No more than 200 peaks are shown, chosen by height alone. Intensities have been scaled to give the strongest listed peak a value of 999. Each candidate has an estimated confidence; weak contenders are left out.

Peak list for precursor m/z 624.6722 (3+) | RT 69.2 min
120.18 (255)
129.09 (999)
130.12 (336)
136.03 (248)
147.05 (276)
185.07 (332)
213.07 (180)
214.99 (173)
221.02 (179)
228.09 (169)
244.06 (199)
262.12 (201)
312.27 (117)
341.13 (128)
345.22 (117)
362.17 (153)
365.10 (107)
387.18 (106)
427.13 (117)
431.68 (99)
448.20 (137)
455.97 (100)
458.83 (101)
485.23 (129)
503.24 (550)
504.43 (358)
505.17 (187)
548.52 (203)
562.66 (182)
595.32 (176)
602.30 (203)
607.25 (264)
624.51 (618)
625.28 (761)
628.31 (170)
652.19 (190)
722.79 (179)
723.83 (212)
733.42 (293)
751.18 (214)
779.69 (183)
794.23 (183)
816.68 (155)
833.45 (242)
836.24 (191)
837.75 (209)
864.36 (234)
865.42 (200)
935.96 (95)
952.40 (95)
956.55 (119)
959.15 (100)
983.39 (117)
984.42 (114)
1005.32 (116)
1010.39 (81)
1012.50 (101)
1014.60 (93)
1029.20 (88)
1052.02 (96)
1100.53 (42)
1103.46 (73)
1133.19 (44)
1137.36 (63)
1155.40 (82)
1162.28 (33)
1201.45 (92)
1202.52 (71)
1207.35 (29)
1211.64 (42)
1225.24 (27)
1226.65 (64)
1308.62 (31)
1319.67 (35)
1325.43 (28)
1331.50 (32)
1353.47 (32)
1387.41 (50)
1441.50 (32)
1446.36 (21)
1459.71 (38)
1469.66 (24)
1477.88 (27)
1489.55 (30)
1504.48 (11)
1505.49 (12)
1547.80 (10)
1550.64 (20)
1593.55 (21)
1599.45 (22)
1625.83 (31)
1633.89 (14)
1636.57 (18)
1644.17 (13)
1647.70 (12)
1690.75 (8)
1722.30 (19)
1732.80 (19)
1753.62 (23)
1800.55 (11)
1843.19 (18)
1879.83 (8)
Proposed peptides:
  SRGFGFVLFKDAVSVDK [99%]
Molecular formula: C87H134N22O24
Share of listed intensity explained: 25%
Cleavages seen: 10 of 16
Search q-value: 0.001
Order not fixed by the main ion series: S1-R2, G3-G5, A12-V15
Fragment annotation:
mz,ion
129.09,y1-H2O
733.42,y7
147.05,y1
864.36,b8
751.18,b7
602.30,y11-NH3++ or y11-H2O++
262.12,y2
244.06,b2
652.19,b6
505.17,b5
628.31,b11++
448.20,y4 or b4
431.68,y8++
1103.46,y10-H2O
1308.62,b12-NH3

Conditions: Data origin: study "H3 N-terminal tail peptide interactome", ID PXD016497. The biological source of the sample is Xenopus laevis. Experimental condition: material: egg extract; extract: biotinylated H3.3 N-terminal tail peptide pull-down, streptavidin beads. Digestion protease: trypsin. The spectra come from Orbitrap Fusion, and fragmentation was by HCD. Expect fragment mass errors of up to 0.5 m/z.